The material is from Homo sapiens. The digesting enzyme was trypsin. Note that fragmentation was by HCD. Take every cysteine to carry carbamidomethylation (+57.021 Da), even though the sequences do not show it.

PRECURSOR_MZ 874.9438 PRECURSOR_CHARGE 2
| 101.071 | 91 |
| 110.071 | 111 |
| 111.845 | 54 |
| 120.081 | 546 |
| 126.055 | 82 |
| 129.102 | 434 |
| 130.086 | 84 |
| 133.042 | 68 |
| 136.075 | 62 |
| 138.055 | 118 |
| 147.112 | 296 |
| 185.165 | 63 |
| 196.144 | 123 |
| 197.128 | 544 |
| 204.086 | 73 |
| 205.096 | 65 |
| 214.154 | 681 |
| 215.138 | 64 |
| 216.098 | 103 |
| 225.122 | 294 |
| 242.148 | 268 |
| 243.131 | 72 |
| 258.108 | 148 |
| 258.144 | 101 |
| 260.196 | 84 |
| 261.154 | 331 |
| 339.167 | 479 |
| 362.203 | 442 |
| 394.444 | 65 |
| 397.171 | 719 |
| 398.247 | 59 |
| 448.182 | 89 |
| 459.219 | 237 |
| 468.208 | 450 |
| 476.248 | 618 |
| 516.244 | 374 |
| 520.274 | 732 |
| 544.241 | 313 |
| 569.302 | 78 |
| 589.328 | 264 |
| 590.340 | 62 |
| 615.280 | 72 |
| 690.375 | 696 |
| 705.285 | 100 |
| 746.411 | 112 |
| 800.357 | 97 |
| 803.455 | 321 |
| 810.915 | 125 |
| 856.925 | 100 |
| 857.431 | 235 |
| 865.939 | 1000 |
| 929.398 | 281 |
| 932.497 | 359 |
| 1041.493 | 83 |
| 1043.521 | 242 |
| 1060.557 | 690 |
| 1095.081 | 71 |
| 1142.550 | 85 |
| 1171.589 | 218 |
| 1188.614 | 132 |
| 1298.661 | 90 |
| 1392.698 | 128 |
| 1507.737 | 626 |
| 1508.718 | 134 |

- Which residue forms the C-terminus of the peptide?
  It is lysine (K).

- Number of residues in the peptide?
  Length: 15 residues.

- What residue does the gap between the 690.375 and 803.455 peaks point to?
  Gap 113.080: leucine or isoleucine (L/I), residue mass 113.084.

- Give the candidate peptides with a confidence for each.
  QLN[+0.9840]GFQQEITLNTNK
Match confidence: 0.99

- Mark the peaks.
  147.112  y1
261.154  y2
362.203  y3
476.248  y4
589.328  y5
690.375  y6
803.455  y7
932.497  y8
1060.557  y9
1188.614  y10
1392.698  y12
1507.737  y13
810.915  y14²⁺
242.148  b2
129.102  y1-H2O
130.086  y1-NH3
459.219  y4-NH3
1043.521  y9-NH3
1171.589  y10-NH3
225.122  b2-NH3
339.167  b3-H2O
397.171  b4-NH3
544.241  b5-NH3
800.357  b7-NH3
929.398  b8-NH3
1041.493  b9-H2O
1142.550  b10-H2O
101.071  a1
214.154  a2
865.939  parent-H2O²⁺
197.128  int(IT-H2O)
205.096  int(GF)
215.138  int(IT)
216.098  int(NT)
243.131  int(EI)
258.108  int(QE)
448.182  int(N[+0.9840]GFQ)
120.081  immonium F